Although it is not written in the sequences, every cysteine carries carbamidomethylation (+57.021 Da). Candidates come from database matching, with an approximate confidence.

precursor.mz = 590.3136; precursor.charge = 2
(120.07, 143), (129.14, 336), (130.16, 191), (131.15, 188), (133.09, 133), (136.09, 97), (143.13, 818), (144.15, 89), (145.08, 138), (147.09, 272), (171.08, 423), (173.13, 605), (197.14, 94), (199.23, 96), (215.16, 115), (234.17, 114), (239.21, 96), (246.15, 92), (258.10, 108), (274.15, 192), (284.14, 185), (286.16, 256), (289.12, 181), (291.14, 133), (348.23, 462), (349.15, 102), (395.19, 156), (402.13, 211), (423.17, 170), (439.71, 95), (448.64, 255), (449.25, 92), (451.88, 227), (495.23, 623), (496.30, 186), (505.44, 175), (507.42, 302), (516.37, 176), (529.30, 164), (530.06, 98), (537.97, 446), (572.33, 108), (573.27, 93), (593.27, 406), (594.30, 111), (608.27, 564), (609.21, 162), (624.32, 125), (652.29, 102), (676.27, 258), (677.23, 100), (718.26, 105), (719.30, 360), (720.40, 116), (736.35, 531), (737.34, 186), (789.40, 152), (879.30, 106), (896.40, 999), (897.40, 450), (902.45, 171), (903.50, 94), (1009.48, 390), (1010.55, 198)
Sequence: GLLCQLFGGSK
Assignment confidence: 99%
PTMs: only the fixed ones
Calculated monoisotopic mass: 1178.6118 Da
Precursor mass error: +0.7 ppm
Matched intensity: 51%
Measured neutral mass: 1178.613 Da
Stretches of unproven order: G1-L2
Interpreted peaks:
m/z 896.40: y8
m/z 143.13: a2
m/z 495.23: y5
m/z 608.27: y6
m/z 736.35: y7
m/z 348.23: y4
m/z 897.40: y8+i
m/z 171.08: b2
m/z 1009.48: y9
m/z 129.14: y1-18
m/z 147.09: y1
m/z 1010.55: y9+i
m/z 274.15: y3-17
m/z 737.34: y7+i
m/z 496.30: y5+i
m/z 284.14: b3
m/z 505.44: y9^2
m/z 609.21: y6+i
m/z 120.07: Imm-F
m/z 291.14: y3
m/z 234.17: y2
m/z 572.33: b5

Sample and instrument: Derived from Plasmodium berghei anka. Sample details: strain: ANKA. Fragment tolerance: 0.5 m/z.